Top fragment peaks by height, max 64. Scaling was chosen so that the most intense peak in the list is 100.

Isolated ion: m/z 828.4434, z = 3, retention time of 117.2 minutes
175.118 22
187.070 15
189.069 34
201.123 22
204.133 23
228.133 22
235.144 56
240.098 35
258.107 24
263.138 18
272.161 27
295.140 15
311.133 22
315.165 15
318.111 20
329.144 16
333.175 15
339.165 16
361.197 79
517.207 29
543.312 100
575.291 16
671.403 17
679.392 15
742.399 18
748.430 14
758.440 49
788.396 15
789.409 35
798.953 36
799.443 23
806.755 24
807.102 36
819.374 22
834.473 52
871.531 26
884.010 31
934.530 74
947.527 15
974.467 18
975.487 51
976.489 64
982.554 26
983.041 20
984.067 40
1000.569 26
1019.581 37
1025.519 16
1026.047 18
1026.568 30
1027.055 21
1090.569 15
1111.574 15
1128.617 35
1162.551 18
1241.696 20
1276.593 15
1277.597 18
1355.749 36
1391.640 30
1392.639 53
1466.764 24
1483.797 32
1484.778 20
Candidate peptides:
* GMEQAVTVAIQNLQEISKPIEGK (firm)
Mods: none | Monoisotopic mass: 2482.3101 Da | Precursor error: -0.7 ppm | Share of listed intensity explained: 54% | Bonds covered: 19 of 22 | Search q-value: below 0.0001 | From protein: Chaperonin GroEL (groEL, A0ABM5LTA9) | Neutral mass: 2482.308 Da | Order not shown by the fragments: G1-M2, P19-I20, G22-K23
Labelled peaks:
204.133 y2
333.175 y3
543.312 y5
272.161 y5(2+)
671.403 y6
758.440 y7
871.531 y8
1000.569 y9
1128.617 y10
1241.696 y11
1355.749 y12
1483.797 y13
742.399 y13(2+)
798.953 y14(2+)
834.473 y15(2+)
884.010 y16(2+)
934.530 y17(2+)
984.067 y18(2+)
1019.581 y19(2+)
189.069 b2
318.111 b3
517.207 b5
315.165 y3-18
982.554 y9-18
1466.764 y13-17
187.070 internal-EG
201.123 internal-VT
228.133 internal-NL
240.098 internal-EQ-18
258.107 internal-EQ
311.133 internal-EQA-18
329.144 internal-EQA

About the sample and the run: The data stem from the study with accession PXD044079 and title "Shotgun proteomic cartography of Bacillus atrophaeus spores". The sample under study is from Bacillus atrophaeus ATCC 9372. Sample conditions: strain: ATCC 9372; material: spores; extract: SDS-PAGE single band, trypsin digest. For digestion, trypsin was used. Spectra were acquired on Q Exactive HF.